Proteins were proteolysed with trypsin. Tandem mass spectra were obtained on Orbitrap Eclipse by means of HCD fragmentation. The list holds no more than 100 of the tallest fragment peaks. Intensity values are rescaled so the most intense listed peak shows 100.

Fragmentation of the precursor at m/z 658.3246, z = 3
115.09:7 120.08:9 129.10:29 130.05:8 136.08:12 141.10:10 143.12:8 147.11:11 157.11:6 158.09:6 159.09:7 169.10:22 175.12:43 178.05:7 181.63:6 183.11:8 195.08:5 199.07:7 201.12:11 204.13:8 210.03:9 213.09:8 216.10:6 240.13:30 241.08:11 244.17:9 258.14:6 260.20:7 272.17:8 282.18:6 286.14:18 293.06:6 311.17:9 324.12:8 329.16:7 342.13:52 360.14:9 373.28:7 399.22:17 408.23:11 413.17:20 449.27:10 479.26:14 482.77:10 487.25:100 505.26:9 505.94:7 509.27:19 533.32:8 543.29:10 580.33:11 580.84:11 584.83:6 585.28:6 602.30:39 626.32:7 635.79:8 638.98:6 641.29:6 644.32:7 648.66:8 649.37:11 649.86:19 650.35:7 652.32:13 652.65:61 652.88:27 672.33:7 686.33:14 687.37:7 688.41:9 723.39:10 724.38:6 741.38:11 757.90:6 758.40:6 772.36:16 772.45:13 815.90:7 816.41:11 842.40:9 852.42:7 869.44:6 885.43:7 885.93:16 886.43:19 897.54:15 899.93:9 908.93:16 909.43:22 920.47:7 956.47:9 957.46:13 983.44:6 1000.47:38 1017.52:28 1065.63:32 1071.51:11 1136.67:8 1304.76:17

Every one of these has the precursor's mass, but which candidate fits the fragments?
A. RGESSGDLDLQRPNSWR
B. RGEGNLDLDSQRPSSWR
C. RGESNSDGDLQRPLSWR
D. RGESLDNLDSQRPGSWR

The answer is D.

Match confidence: confident, 99%
Peak identities:
| m/z | ion |
|---|---|
| 157.11 | y1-H2O+ |
| 158.09 | y1-NH3+ |
| 159.09 | W immonium |
| 175.12 | y1+ |
| 487.25 | y8++ |
| 543.29 | b5+ |
| 585.28 | y5-NH3+ |
| 602.30 | y5+ |
| 641.29 | b6-NH3+ |
| 652.32 | p-H2O+++ |
| 652.65 | p-NH3+++ |
| 686.33 | b12++ |
| 741.38 | y6-NH3+ |
| 758.40 | y6+ |
| 772.36 | b7+ |
| 815.90 | y14++ |
| 869.44 | y7-NH3+ |
| 899.93 | b16++ |
| 908.93 | y16++ |
| 909.43 | y16++ isotope |
| 956.47 | y8-NH3+ |
| 983.44 | b9-NH3+ |
| 1000.47 | b9+ |